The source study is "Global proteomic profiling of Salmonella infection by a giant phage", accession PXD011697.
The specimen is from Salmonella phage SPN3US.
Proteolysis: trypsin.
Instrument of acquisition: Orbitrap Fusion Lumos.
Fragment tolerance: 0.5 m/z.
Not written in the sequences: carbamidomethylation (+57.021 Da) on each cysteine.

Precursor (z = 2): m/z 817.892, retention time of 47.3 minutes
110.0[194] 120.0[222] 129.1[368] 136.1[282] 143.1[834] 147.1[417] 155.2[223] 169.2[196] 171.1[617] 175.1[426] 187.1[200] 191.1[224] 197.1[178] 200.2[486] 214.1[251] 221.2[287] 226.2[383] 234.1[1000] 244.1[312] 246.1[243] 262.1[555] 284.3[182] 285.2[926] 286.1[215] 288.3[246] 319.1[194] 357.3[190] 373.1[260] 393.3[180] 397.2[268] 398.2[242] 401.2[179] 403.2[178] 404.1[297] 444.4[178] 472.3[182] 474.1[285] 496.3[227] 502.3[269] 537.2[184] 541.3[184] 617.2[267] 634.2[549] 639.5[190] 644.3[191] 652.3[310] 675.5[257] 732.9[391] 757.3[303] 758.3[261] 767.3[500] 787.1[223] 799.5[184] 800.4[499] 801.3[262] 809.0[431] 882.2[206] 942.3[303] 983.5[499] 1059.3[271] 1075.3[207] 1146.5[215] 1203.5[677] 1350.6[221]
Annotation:
mz,ion
147.1,y1
234.1,y2
397.2,y3
496.3,y4
767.3,y6
882.2,y7
983.5,y8
1146.5,y9
1203.5,y10
1350.6,y11
732.9,y12++
171.1,b2
285.2,b3
129.1,y1-H2O
472.3,b5-NH3
634.2,b6-H2O
143.1,a2
404.1,a4
652.3,b6 or y5
809.0,precursor-H2O++
120.0,immonium F
136.1,immonium Y
Sequence: AVNFGYTDDRVYSK, 99%
Modified residues: none
Molecular formula: C73H107N19O24
Calculated mass: 1633.7736 Da
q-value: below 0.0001
Precursor neutral mass: 1633.769 Da
Residues the ladder does not order: A1-V2, D9-R10